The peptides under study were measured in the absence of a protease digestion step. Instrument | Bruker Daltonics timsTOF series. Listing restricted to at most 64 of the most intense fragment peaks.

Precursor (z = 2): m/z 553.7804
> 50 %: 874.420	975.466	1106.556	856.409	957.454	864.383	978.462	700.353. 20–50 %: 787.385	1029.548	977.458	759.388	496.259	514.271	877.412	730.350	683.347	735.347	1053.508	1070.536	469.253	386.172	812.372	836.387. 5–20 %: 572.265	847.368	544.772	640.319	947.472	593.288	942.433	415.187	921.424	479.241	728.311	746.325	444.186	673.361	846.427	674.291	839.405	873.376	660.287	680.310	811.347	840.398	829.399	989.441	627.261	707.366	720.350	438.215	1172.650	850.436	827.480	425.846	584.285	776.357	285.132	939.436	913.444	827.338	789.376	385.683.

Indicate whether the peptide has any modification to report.
No, there is none to report.

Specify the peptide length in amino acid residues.
Number of residues: 9.

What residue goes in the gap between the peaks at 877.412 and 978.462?
Observed 101.050, residue mass 101.048, matched to threonine (T).

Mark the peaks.
  285.132 internal FH
  385.683 b6-NH3²⁺
  496.259 b4-H2O
  514.271 b4
  544.772 prec-H2O²⁺
  572.265 internal TFHW
  593.288 y5
  700.353 b5
  730.350 y6
  759.388 a6
  787.385 b6
  846.427 a7
  856.409 b7-H2O
  874.420 b7
  877.412 y7
  947.472 a8
  957.454 b8-H2O
  975.466 b8
  978.462 y8
  1106.556 prec

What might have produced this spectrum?
  KTFHWSSTL, 0.99

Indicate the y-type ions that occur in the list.
y5, y6, y7 and y8.

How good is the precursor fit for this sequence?
Calc. m/z 553.7851, error -8.5 ppm.

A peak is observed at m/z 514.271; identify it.
The annotation at m/z 514.271 is b4, which stands for the first 4 residues (KTFH), charge 1+.

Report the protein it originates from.
Zinc finger protein 91 (ZNF91, Q05481), residues 217 to 225.